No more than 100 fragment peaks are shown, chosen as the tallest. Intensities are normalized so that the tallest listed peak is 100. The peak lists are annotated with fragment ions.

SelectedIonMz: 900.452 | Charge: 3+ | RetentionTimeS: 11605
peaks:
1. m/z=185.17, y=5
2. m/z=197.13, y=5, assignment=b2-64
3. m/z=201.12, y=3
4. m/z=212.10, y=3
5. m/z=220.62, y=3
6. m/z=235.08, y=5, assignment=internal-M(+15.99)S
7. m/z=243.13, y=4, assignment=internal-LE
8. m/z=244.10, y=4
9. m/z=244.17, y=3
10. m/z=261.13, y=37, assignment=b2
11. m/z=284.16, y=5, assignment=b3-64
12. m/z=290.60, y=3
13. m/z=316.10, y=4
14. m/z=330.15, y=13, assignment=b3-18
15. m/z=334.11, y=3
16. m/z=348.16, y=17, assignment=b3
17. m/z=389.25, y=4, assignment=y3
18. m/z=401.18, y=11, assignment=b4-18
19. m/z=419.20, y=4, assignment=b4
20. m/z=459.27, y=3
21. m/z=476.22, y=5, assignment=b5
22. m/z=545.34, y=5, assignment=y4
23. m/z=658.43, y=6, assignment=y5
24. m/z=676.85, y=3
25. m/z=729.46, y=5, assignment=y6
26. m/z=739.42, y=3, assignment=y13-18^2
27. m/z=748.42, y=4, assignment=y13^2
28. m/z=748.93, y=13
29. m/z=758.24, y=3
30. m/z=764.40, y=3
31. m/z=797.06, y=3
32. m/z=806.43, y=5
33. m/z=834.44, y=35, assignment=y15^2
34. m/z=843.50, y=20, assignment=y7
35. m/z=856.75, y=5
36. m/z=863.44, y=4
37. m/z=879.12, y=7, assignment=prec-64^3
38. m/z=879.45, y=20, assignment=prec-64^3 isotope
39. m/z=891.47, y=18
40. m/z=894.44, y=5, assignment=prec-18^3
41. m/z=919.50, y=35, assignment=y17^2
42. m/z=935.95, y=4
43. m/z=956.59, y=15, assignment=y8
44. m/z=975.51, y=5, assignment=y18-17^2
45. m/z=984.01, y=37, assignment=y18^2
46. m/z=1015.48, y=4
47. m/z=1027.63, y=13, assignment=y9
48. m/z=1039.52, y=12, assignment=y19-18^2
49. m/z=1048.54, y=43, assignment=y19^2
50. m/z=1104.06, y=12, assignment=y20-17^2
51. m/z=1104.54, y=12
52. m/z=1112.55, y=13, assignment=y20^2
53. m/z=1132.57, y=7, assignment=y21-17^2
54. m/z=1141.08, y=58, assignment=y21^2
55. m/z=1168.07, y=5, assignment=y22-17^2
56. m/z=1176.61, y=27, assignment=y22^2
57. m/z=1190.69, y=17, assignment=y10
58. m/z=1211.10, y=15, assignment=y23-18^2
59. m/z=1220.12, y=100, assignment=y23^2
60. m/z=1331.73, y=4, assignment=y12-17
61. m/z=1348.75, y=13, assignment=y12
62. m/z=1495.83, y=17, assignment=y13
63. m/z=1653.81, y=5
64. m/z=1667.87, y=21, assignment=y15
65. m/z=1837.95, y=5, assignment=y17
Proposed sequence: IM(+15.99)SAGQEEGIGDFGTYALNALRLEK (99%)
Modified residues: oxidation on M2; Chemical formula: C117H187N31O40S; Calculated mass: 2698.3272 Da; Share of listed intensity explained: 86%; Protein match: Dimethylglycine dehydrogenase, mitochondrial (Dmgdh, Q9DBT9); Position in protein: 691-715; Species: Mus musculus; Measured neutral mass: 2698.334 Da; Order not fixed by the main ion series: I1-M2, G9-I10, G11-D12, G14-T15, L23-K25

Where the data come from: The sample was prepared from Mus musculus. Sample conditions: material: primary hepatocytes; genotype: liver-specific Cluh knockout. Digested with trypsin. The fragmentation method was HCD, and the measurements were made on Q Exactive.